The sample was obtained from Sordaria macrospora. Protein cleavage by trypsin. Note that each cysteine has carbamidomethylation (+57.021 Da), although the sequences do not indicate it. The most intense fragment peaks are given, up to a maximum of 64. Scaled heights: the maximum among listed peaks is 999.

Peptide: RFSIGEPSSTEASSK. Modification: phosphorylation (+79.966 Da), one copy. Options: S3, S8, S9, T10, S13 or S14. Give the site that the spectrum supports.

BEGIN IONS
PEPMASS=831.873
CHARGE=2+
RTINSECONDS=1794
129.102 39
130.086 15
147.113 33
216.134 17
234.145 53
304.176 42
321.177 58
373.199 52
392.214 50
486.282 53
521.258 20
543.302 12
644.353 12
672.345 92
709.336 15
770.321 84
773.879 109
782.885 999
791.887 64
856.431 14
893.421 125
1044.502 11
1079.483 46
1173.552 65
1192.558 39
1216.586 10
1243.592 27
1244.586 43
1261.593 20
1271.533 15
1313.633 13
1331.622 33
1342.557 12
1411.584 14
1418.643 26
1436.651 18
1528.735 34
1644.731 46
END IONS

Site: S3. Peptide: RFS[Phospho]IGEPSSTEASSK. Evidence: b6 at 770.321, y9 at 893.421 and y11 at 1079.483. Fits S3. Does not fit S8. A fit to b6 at 770.321, y9 at 893.421 and y11 at 1079.483 is obtained with S3 and not with S9. S3, not T10, is consistent with b6 at 770.321, y9 at 893.421 and y11 at 1079.483.

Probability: 99%
Fragment annotation:
129.102 y1-H2O
130.086 y1-NH3
147.113 y1
216.134 y2-H2O
234.145 y2
304.176 b2
321.177 y3
373.199 b3-H3PO4
392.214 y4
486.282 b4-H3PO4
521.258 y5
543.302 b5-H3PO4
672.345 b6-H3PO4
709.336 y7
770.321 b6
782.885 prec-H3PO4++
856.431 b8-H3PO4
893.421 y9
1044.502 b10-H3PO4
1079.483 y11
1173.552 b11-H3PO4
1192.558 y12
1244.586 b12-H3PO4
1261.593 y13-H3PO4
1271.533 b11
1331.622 b13-H3PO4
1342.557 b12
1411.584 b13-H2O
1418.643 b14-H3PO4